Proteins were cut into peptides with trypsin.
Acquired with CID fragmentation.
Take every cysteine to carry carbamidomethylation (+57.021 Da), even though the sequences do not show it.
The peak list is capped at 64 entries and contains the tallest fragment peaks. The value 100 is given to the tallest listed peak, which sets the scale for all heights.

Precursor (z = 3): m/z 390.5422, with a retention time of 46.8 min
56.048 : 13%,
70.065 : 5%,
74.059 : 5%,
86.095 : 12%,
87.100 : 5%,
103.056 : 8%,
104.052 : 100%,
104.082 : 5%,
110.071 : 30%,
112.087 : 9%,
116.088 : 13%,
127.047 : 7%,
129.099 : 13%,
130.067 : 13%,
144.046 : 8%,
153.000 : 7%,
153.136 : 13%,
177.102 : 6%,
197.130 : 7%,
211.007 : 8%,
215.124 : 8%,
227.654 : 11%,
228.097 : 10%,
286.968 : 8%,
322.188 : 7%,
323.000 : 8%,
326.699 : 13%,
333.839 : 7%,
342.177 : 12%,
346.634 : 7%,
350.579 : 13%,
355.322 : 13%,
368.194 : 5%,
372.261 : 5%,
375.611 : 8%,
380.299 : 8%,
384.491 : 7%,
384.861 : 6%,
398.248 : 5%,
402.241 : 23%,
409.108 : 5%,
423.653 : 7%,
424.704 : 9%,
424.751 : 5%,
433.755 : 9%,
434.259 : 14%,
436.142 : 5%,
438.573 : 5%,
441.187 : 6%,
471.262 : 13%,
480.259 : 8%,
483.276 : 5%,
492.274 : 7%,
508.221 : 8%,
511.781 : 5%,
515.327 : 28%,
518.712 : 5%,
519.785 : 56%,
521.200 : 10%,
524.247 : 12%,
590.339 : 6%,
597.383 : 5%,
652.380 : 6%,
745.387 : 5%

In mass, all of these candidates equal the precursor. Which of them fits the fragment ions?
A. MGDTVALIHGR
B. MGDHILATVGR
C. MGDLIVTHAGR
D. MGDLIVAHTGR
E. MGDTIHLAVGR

Candidate E. Series b and y, matched ions: 2 for A, 2 for B, 2 for C, 2 for D and 6 for E.

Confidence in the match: secure
Marked peaks: {"y4": 402.241, "y5": 515.327, "y6": 652.380, "y6++": 326.699, "y8++": 433.755, "y10++": 519.785, "y8-H2O++": 424.751, "precursor-NH3+++": 384.861, "imm(T)": 74.059, "imm(L/I)": 86.095, "imm(M)": 104.052, "imm(H)": 110.071, "imm(R-NH3)": 112.087}